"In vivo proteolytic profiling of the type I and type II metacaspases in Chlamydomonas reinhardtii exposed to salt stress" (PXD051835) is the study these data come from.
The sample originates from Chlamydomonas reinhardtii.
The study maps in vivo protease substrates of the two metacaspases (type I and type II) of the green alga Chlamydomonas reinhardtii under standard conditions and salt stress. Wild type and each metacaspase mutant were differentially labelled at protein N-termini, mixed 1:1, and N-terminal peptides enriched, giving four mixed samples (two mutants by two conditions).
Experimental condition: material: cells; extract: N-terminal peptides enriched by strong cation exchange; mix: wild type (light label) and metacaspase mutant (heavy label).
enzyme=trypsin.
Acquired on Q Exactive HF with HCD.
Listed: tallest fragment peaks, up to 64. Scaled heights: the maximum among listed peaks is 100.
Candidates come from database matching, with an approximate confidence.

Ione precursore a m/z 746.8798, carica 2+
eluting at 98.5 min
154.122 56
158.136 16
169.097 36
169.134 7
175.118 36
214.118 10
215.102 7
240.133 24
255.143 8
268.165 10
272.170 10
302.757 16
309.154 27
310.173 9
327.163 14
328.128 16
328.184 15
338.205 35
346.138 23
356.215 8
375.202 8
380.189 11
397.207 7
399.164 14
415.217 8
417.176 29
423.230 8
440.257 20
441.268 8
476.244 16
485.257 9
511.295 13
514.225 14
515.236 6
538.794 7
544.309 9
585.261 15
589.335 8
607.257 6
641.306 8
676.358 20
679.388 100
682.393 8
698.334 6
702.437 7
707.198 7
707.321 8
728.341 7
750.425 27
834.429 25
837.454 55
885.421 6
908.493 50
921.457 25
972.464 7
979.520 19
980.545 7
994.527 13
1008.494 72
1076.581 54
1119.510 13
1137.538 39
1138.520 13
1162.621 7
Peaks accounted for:
ion	m/z
y7	679.388
y9	837.454
y12	1076.581
y10	908.493
int. AP	169.097
y1	175.118
b4	417.176
y8	750.425
int. APA	240.133
b3	346.138
y4	440.257
y11	979.520
b3-18	328.128
b6	585.261
b4-18	399.164
b5	514.225
int. SAPA	327.163
y5	511.295
y2	272.170
y4-17	423.230
y2-17	255.143
y12^2+	538.794
Candidate: [-17.0265]-QFSAPAASAPAAPAPR
Assignment confidence: firm
Modified residues: cyclisation to pyroglutamate on the N-terminus
Molecular formula: C67H101N19O20
Precursor error: -1.3 ppm
Explained intensity: 49%
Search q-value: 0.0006
Organism: Chlamydomonas reinhardtii
Neutral mass: 1491.745 Da
Order taken from the database: Q1-S3, P10-A11, P13-A14